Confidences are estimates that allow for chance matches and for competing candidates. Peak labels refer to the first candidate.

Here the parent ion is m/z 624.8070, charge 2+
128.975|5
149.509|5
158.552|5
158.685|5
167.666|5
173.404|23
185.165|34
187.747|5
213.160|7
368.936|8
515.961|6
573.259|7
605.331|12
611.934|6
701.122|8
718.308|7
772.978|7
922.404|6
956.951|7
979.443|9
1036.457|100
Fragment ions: 185.165 a2 | 213.160 b2 | 605.331 y5 | 922.404 y8 | 979.443 y9 | 1036.457 y10
Top candidate: VIGGDSDTISER
P(correct): 90%
Chemical formula: C50H85N15O22 | Mass error: +0.1 ppm | Backbone bonds with an ion: 4 of 11 | Protein: Proteasome subunit alpha 2 (prcA2, A0A0D8FY35) | Precursor neutral mass: 1247.599 Da | Cleavage: one end was not made by the enzyme

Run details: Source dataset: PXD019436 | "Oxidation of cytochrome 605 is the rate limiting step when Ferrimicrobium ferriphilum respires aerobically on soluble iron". Biological source: Ferrimicrobium acidiphilum DSM 19497. The study asks which respiratory proteins let the acidophilic actinobacterium Ferrimicrobium acidiphilum oxidise extracellular ferrous iron, combining in situ absorbance kinetics on intact cells with genomic and proteomic analysis. For the proteome, a single cell pellet was digested and fractionated offline into 12 fractions, each analysed by LC-MS/MS. Sample details: strain: DSM 19497; material: cells. Cleaved with trypsin. Instrument = Orbitrap Fusion; fragmentation = HCD.